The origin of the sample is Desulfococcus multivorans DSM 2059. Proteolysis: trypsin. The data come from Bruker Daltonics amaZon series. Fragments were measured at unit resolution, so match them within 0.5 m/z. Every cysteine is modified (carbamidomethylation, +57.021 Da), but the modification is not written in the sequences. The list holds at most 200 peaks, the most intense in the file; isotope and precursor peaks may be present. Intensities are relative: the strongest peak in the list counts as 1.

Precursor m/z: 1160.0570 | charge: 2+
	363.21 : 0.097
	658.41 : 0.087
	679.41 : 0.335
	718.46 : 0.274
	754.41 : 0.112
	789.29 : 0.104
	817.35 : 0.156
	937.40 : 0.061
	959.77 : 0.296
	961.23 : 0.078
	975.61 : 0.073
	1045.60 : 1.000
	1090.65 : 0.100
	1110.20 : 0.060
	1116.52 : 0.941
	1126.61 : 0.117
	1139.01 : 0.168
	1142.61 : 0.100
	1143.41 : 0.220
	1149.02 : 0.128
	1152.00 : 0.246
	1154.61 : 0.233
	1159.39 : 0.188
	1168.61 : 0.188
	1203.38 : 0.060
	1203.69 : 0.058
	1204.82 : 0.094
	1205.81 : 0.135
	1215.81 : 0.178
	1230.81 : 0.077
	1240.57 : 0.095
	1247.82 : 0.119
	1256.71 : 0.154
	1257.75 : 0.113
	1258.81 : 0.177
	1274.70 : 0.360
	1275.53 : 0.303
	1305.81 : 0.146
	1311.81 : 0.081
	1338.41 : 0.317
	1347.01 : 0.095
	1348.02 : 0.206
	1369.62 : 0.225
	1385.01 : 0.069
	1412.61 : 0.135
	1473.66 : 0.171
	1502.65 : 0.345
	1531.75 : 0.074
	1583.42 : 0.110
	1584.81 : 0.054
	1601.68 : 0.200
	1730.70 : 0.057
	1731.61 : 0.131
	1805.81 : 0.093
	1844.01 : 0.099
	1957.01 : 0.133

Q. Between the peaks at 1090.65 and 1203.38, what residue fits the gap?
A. The match is leucine or isoleucine (L/I): gap 112.73, residue mass 113.08.

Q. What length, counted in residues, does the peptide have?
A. It has 22 residues.

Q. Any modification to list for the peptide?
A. Negative.

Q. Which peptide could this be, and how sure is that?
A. TLADLGMSGEDIAPMVEILGMR (prob. 99%)

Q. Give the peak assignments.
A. 363.21 is y3; 718.46 is y6; 817.35 is y7; 1045.60 is y9; 1116.52 is y10; 1473.66 is y13; 1805.81 is y17; 789.29 is b8; 975.61 is b10; 1090.65 is b11; 1203.38 is b12; 1274.70 is b13; 1502.65 is b15; 1601.68 is b16; 1844.01 is b18; 1957.01 is b19; 1256.71 is b13-H2O; 1584.81 is b16-NH3; 1152.00 is parent-NH3 2+; 1257.75 is b13-H2O 13C; 1275.53 is b13 13C

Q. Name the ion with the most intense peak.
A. The ion y9 gives the peak at m/z 1045.60; it corresponds to the last 9 residues (PMVEILGMR), charge 1+.